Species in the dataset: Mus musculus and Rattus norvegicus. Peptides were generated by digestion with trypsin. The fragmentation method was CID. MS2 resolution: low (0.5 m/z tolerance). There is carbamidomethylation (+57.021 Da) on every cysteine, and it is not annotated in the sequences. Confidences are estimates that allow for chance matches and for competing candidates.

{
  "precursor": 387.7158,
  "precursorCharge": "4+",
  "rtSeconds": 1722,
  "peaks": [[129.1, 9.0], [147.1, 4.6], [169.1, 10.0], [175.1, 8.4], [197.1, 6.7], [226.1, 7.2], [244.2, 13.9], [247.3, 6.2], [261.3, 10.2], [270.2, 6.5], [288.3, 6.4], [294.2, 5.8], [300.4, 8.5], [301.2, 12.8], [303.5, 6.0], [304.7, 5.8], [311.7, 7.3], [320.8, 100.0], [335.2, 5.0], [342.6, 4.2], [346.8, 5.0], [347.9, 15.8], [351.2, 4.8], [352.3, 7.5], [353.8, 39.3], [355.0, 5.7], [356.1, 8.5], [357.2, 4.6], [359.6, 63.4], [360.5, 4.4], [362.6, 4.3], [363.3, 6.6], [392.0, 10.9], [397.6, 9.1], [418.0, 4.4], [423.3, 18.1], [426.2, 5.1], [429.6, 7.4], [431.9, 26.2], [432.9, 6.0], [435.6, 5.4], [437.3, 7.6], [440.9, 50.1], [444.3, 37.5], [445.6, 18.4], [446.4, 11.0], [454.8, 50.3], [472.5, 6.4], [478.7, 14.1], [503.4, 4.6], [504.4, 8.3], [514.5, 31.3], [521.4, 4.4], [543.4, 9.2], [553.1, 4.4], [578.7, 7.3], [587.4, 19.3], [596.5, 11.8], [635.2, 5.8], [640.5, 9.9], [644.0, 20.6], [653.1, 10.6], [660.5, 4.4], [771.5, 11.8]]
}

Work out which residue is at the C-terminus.
Lysine, symbol K.

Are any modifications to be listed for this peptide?
No, nothing to report.

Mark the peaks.
m/z 147.1: y1
m/z 244.2: y2
m/z 444.3: y4
m/z 543.4: y5
m/z 640.5: y6
m/z 320.8: y6^2
m/z 514.5: y9^2
m/z 270.2: b2
m/z 521.4: b4
m/z 261.3: b4^2
m/z 771.5: b6
m/z 454.8: b7^2
m/z 596.5: b10^2
m/z 653.1: b11^2
m/z 587.4: b10-18^2
m/z 644.0: b11-18^2
m/z 129.1: a1 or y1-18

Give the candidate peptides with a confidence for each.
RLNHSYHPVSLPK, almost certain, 99%

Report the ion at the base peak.
m/z 320.8: y6^2, the last 6 residues (PVSLPK), charge 2+.

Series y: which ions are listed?
y1, y2, y4, y5, y6 and y9.

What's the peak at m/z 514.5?
You are looking at y9^2 at m/z 514.5, which corresponds to the last 9 residues (SYHPVSLPK), charge 2+.

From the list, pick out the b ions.
b2, b4, b6, b7, b10 and b11.